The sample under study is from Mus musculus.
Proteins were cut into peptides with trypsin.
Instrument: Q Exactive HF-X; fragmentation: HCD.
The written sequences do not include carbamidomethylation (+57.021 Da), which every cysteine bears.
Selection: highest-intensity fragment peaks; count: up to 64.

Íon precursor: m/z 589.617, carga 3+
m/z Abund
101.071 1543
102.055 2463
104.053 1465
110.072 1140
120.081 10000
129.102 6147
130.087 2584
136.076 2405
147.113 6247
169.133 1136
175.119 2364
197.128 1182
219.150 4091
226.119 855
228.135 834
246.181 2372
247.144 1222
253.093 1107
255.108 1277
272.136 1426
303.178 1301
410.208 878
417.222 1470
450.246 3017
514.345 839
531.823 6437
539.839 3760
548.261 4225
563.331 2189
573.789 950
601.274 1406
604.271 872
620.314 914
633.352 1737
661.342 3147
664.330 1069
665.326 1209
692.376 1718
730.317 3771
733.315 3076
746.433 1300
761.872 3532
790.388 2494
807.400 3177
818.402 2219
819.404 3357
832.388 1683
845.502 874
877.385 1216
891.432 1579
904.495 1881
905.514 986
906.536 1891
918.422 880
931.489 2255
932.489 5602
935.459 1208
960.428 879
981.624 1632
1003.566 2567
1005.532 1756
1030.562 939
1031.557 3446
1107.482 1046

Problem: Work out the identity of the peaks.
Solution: 175.119 = y1+; 303.178 = y2+; 450.246 = y3+; 563.331 = y4+; 692.376 = y5+; 807.400 = y6+; 935.459 = y7+; 604.271 = b5+; 733.315 = b6+; 832.388 = b7+; 101.071 = immonium Q; 102.055 = immonium E; 104.053 = immonium M; 120.081 = immonium F

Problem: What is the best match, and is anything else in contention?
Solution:
1) KSQMEEVQDELFQR (0.99)
Likely also present: RMSPEEFTEIMNQR, charge 3, m/z 589.94; its peaks: 417.222 = y3+; 548.261 = y4+; 601.274 = b5+; 661.342 = y5+; 730.317 = b6+; 790.388 = y6+; 877.385 = b7+; 891.432 = y7+; 1107.482 = b9+